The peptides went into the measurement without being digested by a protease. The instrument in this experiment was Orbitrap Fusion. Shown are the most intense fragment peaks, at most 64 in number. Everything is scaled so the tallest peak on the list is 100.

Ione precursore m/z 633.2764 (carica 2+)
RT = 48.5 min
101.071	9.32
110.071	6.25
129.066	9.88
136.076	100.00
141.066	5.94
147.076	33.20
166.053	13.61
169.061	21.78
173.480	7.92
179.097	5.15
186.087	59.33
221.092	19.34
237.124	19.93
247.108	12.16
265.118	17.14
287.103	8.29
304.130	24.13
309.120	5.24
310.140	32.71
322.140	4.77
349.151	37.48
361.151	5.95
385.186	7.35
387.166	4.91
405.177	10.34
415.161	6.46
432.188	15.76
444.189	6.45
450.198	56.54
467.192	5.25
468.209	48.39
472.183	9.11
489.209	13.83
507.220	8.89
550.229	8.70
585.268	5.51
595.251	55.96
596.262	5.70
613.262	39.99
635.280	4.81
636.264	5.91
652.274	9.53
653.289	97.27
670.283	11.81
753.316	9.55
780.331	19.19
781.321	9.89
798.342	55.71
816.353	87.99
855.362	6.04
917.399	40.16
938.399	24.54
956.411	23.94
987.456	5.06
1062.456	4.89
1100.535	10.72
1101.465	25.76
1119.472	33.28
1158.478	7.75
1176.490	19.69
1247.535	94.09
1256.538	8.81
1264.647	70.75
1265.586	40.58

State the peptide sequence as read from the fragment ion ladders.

The neutral mass of the precursor (m/z 633.2764, 2+) is 1264.538 Da.

From the C-terminus, the y series, with water plus one proton (19.018) as its origin:
y(n) 147.076: +128.058 = a gap consistent with Q, or A + G
y(n) 310.140: +163.064 = Y
y(n) 468.209: +158.069 = a gap consistent with A + S, or G + T
y(n) 596.262: +128.053 = Q
y(n) 653.289: +57.027 = G
y(n) 816.353: +163.064 = Y
y(n) 917.399: +101.046 = T
Last y ion to MH+: 348.15 = a gap, not read here

In the b series, reading runs from the N-terminus and begins at a proton (1.007):
b2 186.087: +185.080 = a gap consistent with A + N, or G + Q
b3 349.151: +163.064 = Y
b4 450.198: +101.047 = T
b5 613.262: +163.064 = Y
b6 670.283: +57.021 = G
b7 798.342: +128.059 = Q
b8 855.362: +57.020 = G
b9 956.411: +101.049 = T
b10 1119.472: +163.061 = Y
b11 1176.490: +57.018 = G
From: last b ion; to: whole peptide (MH+ - H2O); difference: 71.04 = A

Together the steps give {185.080}YTYGQGTYGA, with each open stretch written as its mass.

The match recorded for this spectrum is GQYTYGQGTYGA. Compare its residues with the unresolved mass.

- GQ: calculated 185.080, observed 185.080
Whole peptide: calculated 1264.536 Da, measured 1264.538.

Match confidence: confident
Fragment assignments: 147.076 [y2], 310.140 [y3], 468.209 [y5], 596.262 [y6], 653.289 [y7], 816.353 [y8], 917.399 [y9], 186.087 [b2], 349.151 [b3], 450.198 [b4], 613.262 [b5], 670.283 [b6], 798.342 [b7], 855.362 [b8], 956.411 [b9], 1119.472 [b10], 1176.490 [b11], 129.066 [y2-H2O], 635.280 [y7-H2O], 636.264 [y7-NH3], 1062.456 [y10-H2O], 169.061 [b2-NH3], 432.188 [b4-H2O], 595.251 [b5-H2O], 652.274 [b6-H2O], 780.331 [b7-H2O], 781.321 [b7-NH3], 938.399 [b9-H2O], 1101.465 [b10-H2O], 1158.478 [b11-H2O], 585.268 [a5], 221.092 [int(YG)], 237.124 [int(YT-CO)], 247.108 [int(YT-H2O)], 265.118 [int(YT)], 304.130 [int(TYG-H2O)], 322.140 [int(TYG)], 101.071 [imm. Q], 136.076 [imm. Y]